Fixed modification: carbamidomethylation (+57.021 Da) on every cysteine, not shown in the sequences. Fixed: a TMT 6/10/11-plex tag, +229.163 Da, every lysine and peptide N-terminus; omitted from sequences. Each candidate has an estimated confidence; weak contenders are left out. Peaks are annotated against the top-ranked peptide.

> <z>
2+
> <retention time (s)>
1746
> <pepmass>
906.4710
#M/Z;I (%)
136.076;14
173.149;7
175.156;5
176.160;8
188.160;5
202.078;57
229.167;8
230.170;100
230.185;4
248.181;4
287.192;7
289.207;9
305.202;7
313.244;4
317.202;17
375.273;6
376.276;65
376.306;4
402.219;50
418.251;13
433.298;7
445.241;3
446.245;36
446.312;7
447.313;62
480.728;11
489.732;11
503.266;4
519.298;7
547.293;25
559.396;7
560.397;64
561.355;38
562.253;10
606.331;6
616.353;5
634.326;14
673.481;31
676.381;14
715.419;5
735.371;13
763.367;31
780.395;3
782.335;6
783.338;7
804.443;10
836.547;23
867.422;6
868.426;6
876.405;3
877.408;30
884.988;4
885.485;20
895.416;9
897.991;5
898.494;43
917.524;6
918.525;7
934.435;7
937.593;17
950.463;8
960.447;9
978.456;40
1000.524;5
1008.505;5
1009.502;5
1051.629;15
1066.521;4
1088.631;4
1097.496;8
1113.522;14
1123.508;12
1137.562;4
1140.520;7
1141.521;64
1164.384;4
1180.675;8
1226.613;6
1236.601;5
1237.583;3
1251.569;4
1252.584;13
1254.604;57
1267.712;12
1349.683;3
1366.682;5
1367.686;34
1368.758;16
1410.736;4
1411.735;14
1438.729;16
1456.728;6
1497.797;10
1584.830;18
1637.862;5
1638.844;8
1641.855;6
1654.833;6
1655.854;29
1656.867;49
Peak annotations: y1 = 376.276, y2 = 433.298, y4 = 561.355, y5 = 676.381, y7 = 804.443, y8 = 917.524, y12 = 1410.736, b1 = 287.192, b2 = 402.219, b3 = 562.253, b5 = 782.335, b6 = 895.416, b7 = 1008.505, b6-H2O = 877.408, a6 = 867.422, imm Y = 136.076, intact tag = 230.170, a6 isotope = 868.426, y8 isotope = 918.525, b7 isotope = 1009.502
Candidates, best first:
1) GN(+0.98)CYGIIGAN(+0.98)GAGK: 99%
Calculated mass: 1810.9289 Da; Bond coverage: 10 of 13; Stretches of unproven order: Y4-G5, G8-A9, G11-A12

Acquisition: The sample analysed here came from Chryseobacterium sp. P567. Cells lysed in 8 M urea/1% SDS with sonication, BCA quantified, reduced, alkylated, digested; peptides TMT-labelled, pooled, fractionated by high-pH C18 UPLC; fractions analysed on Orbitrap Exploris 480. Recorded for this sample: strain: WX1; material: cells; time: 24 h; medium: doxycycline degradation medium. Protein digestion was performed with trypsin. Fragment spectra were generated by HCD and measured on Orbitrap Exploris 480.